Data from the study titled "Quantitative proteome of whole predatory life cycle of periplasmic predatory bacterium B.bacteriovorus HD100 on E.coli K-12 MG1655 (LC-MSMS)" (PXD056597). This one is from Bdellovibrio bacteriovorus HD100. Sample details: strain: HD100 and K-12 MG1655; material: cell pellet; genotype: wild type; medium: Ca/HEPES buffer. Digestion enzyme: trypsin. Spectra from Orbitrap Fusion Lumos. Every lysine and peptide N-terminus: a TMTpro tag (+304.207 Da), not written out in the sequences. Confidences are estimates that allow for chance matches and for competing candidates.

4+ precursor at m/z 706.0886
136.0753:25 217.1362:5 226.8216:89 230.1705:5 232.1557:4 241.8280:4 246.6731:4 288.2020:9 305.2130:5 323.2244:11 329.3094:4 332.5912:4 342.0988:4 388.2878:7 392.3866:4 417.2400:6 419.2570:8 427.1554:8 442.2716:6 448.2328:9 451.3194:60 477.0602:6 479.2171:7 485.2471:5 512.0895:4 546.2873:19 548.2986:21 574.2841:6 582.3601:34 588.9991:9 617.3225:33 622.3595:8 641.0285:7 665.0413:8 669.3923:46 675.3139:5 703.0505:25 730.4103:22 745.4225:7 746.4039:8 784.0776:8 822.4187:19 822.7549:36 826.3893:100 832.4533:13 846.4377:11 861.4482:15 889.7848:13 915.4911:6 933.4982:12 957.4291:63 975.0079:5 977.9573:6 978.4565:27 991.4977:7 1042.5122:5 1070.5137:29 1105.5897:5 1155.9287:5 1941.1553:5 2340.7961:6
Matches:
1. NEYDMLMSNDGAATATYSMK (confidence 99%)
Modifications: only the fixed ones | Chemical formula: C107[13C]14H191N25[15N]4O41S3 | Calculated monoisotopic mass: 2820.3265 Da | Matched intensity: 45% | Bonds covered: 11 of 19 | Species: Bdellovibrio bacteriovorus | Residues whose order the peaks leave open: Y3-D4, M7-A13, T14-A15
Matched peaks:
- y1, 451.3194
- y2, 582.3601
- y3, 669.3923
- y4, 832.4533
- y5, 933.4982
- y7, 1105.5897
- b1, 419.2570
- b2, 548.2986
- b4, 826.3893
- b5, 957.4291
- b6, 1070.5137
- y5-H2O, 915.4911
- a6, 1042.5122
- Y immonium, 136.0753
- whole tag, 305.2130